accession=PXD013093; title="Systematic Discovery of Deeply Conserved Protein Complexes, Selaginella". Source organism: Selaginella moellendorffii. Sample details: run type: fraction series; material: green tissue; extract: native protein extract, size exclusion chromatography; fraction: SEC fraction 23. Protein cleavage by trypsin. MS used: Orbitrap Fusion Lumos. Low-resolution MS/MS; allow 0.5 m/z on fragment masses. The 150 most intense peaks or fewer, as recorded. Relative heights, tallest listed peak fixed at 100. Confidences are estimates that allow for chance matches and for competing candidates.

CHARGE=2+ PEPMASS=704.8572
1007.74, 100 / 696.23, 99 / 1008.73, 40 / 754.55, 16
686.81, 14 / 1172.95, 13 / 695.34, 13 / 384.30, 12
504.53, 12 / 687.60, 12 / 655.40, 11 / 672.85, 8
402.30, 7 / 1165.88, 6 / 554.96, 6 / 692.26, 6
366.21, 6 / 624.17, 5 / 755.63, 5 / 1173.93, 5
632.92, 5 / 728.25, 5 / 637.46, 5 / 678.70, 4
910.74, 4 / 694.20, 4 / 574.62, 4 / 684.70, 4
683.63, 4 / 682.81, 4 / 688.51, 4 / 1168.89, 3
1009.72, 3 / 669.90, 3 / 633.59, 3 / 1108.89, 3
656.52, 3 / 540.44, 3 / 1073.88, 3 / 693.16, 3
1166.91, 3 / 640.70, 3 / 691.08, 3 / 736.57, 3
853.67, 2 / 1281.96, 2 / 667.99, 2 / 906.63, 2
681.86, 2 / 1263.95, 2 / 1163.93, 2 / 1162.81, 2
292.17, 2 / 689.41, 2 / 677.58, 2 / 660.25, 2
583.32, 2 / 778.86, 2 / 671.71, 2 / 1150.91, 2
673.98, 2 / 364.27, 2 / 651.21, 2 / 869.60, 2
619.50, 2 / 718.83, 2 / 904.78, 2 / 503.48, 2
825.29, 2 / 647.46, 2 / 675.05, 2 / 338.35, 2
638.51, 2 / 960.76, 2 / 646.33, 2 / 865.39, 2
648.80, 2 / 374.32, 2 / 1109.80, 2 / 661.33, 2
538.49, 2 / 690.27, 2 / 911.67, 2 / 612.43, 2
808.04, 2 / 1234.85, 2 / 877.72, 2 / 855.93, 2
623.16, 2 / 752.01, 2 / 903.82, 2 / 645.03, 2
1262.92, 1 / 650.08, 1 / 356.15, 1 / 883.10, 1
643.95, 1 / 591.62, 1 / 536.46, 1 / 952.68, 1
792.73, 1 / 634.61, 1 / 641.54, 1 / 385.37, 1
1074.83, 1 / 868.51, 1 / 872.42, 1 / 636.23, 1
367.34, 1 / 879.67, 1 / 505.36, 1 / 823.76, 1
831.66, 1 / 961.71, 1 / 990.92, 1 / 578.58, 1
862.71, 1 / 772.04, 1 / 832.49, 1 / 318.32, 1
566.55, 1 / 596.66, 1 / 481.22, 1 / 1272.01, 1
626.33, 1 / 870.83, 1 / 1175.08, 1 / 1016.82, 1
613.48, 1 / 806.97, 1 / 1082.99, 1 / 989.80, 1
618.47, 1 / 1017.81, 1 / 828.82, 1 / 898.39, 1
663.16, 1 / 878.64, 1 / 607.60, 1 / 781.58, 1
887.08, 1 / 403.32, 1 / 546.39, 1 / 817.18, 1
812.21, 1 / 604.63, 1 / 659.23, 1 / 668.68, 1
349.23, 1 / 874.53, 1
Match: GSVGTPGVVDTTYR
Probability correct: 99%
Theoretical neutral mass: 1407.6994 Da
Bonds covered: 5 of 13
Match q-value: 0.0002
Organism: Selaginella moellendorffii
Measured neutral mass: 1407.700 Da
Fragment ions: b5-H2O+ = 384.30; b5-H2O+ isotope = 385.37; b5+ = 402.30; b5+ isotope = 403.32; y9++ = 504.53; y4+ = 540.44; y10++ = 554.96; y5+ or b8+ = 655.40; prec-H2O++ = 696.23; y6+ or b9+ = 754.55; y7+ = 853.67; y8+ = 910.74; y8+ isotope = 911.67; y9+ = 1007.74; y9+ isotope = 1008.73